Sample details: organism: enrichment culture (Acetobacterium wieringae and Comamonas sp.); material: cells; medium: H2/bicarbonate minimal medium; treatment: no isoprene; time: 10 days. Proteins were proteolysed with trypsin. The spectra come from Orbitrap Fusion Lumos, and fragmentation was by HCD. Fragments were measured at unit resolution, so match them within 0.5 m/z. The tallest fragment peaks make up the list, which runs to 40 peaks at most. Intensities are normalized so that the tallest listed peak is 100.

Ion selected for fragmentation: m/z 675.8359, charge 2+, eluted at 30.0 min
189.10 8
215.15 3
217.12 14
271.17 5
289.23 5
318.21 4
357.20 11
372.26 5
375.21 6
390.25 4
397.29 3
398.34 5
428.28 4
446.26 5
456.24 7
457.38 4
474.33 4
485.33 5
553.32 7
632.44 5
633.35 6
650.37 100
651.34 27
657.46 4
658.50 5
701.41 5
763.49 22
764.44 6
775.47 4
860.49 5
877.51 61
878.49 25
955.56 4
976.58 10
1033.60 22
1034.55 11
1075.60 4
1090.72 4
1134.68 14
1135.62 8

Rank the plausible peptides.
- SETGVNLPYTGGR [0.99]

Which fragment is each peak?
y3 +GGR: 289.23
y4 +T: 390.25
y5 +Y: 553.32
y6 +P: 650.37
y7 +L: 763.49
y8 +N: 877.51
y9 +V: 976.58
y10 +G: 1033.60
y11 +T: 1134.68
b2 +SE: 217.12
b3 +T: 318.21
b4 +G: 375.21
b5 +V: 474.33
b7 +NL: 701.41
y2-17: 215.15
y3-18: 271.17
y4-18: 372.26
y6-17: 633.35
y8-17: 860.49
b4-18: 357.20
b5-18: 456.24
a2: 189.10
a5: 446.26
y6 isotope: 651.34
y7 isotope: 764.44
y8 isotope: 878.49
y10 isotope: 1034.55
y11 isotope: 1135.62

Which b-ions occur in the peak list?
b2, b3, b4, b5 and b7.

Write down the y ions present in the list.
y3, y4, y5, y6, y7, y8, y9, y10 and y11.